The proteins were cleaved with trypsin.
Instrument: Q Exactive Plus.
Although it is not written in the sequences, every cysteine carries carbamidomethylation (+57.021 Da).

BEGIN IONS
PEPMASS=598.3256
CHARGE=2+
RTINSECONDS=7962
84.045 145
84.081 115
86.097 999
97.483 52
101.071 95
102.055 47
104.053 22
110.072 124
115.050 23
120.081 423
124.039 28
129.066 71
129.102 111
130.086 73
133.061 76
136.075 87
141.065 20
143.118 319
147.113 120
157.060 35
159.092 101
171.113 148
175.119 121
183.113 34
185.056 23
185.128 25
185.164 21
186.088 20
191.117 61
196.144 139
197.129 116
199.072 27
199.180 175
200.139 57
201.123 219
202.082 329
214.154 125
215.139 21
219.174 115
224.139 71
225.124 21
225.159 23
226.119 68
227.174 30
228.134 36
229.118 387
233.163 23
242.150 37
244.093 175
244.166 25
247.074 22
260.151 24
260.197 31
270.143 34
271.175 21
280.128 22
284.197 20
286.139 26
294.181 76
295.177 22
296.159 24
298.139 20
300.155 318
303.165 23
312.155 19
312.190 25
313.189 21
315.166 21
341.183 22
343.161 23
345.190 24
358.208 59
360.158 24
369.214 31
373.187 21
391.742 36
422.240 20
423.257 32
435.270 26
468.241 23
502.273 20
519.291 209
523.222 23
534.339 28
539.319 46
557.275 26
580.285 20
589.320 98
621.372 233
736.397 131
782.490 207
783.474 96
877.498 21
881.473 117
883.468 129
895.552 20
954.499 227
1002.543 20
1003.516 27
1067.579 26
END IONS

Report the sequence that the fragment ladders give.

Precursor m/z 598.3256 at 2+ works out to 1194.637 Da neutral mass.

y series, read from the C-terminus, starting from water plus a proton (19.018):
y1 175.119: +156.101 = R
y3 435.270: +260.151 = a gap that fits F + L/I (order open)
y4 534.339: +99.069 = V
y5 621.372: +87.033 = S
y6 736.397: +115.025 = D
y7 883.468: +147.071 = F
y8 954.499: +71.031 = A
y9 1067.579: +113.080 = L/I
Intact peptide (MH+) less the final y ion: 128.06 = Q

We read the b series from the N-terminus, starting from a proton (1.007):
b2 242.150: +241.143 = a gap that fits L/I + Q (order open)
b3 313.189: +71.039 = A

Reading, N- to C-terminus: QLAFDSV{260.151}R (unresolved stretches are given as masses). Mass does not tell L from I, so L stands for either.

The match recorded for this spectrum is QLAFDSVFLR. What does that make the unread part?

- FL: calculated 260.152, observed 260.151
Total: 1194.640 Da calculated, 1194.637 Da from the precursor.

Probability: 99%
Fragment matches: 86.097 (immonium L/I), 120.081 (immonium F), 621.372 (y_5), 954.499 (y_8), 84.045 (immonium Q-NH3), 736.397 (y_6), 883.468 (y_7), 214.154 (a_2), 175.119 (y_1), 589.320 (prec-H2O²⁺), 101.071 (a_1), 224.139 (b_2-H2O), 242.150 (b_2), 534.339 (y_4), 1003.516 (b_9-H2O), 1067.579 (y_9), 557.275 (b_5-H2O), 435.270 (y_3), 296.159 (b_3-NH3), 295.177 (b_3-H2O), 225.124 (b_2-NH3), 313.189 (b_3), 271.175 (y_2-NH3)